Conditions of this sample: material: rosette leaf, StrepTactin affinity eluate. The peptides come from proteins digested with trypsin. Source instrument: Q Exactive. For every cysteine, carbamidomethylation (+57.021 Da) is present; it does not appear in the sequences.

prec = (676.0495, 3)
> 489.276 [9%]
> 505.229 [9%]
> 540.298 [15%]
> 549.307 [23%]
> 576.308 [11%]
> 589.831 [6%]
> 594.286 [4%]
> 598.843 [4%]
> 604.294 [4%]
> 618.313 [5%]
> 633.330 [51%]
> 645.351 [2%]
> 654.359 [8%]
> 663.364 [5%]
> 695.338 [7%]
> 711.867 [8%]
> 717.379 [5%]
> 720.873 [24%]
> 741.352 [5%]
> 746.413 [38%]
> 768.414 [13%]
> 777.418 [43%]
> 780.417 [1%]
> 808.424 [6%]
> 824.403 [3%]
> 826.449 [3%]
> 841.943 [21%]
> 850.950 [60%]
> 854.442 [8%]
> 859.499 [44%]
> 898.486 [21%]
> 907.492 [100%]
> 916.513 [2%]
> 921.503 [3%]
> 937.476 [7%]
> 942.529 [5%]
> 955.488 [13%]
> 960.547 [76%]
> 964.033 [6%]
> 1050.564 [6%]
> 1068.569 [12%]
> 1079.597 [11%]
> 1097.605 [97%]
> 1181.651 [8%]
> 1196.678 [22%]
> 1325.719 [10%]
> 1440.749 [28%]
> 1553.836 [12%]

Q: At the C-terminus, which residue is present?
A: Residue: arginine (R).

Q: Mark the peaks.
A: 489.276 y5, 505.229 internal-FIDE, 540.298 y11-H2O++, 549.307 y11++, 576.308 y6, 589.831 y12-H2O++, 598.843 y12++, 633.330 y7, 654.359 y13-H2O++, 663.364 y13++, 711.867 y14-H2O++, 720.873 y14++, 746.413 y8, 768.414 y15-H2O++, 777.418 y15++, 841.943 y16-H2O++, 850.950 y16++, 859.499 y9, 898.486 y17-H2O++, 907.492 y17++, 942.529 y10-H2O, 960.547 y10, 964.033 y18++, 1079.597 y11-H2O, 1097.605 y11, 1196.678 y12, 1325.719 y13, 1440.749 y14, 1553.836 y15

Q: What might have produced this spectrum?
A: VILFIDEVHTLIGSGTVGR (0.99)

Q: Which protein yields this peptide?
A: Chaperone protein ClpD, chloroplastic (CLPD, P42762), residues 382 to 400; number of other genes with the same peptide: 2.